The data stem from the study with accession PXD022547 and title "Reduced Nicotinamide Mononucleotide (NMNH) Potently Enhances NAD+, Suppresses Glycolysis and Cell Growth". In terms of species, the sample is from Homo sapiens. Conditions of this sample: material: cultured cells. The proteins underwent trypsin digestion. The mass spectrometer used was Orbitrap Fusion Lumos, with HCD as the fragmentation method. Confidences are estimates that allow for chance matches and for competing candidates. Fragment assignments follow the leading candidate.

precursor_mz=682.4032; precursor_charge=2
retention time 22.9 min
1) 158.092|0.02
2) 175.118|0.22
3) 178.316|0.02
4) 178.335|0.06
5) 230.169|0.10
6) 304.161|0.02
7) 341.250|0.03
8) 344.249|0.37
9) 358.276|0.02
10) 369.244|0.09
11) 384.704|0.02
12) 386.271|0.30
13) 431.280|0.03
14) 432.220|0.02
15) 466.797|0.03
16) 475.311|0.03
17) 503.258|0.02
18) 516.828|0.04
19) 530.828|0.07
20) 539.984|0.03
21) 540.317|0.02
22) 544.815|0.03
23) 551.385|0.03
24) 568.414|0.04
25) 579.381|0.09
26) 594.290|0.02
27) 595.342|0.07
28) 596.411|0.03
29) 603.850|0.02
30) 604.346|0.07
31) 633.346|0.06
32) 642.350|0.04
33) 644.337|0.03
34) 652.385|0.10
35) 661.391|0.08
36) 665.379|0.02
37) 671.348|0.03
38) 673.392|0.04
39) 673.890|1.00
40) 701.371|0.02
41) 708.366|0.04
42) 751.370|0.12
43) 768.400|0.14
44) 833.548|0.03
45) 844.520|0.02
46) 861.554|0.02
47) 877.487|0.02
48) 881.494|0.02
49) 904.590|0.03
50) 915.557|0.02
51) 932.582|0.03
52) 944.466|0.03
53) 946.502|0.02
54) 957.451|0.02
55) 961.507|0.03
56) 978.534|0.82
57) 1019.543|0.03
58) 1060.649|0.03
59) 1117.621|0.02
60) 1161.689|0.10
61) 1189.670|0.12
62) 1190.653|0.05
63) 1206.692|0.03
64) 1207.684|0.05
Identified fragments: y1-NH3 (158.092) | y1 (175.118) | intact tag (230.169) | y2 (304.161) | a1 (358.276) | y7++ (384.704) | b1 (386.271) | b6++ (431.280) | y3 (432.220) | b7++ (466.797) | y4 (503.258) | b8++ (530.828) | a3 (568.414) | b3-NH3 (579.381) | int(PPAAQE) (594.290) | b9++ (595.342) | b3 (596.411) | y6 (671.348) | parent-H2O++ (673.392) | parent-NH3++ (673.890) | y7-NH3 (751.370) | y7 (768.400) | b6-NH3 (844.520) | b6 (861.554) | y8 (881.494) | a7 (904.590) | b7-NH3 (915.557) | b7 (932.582) | y9-NH3 (961.507) | y9 (978.534) | b8 (1060.649)
Potential peptides:
1) [TMT6plex]-RPLPPAAQER: near certain
Mass error: -1.2 ppm; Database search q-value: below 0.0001; Protein: Thymidylate synthase (TYMS, P04818); Protein positions: 11-20; Organism: Homo sapiens; Observed mass: 1362.792 Da; Stretches of unproven order: P5-A6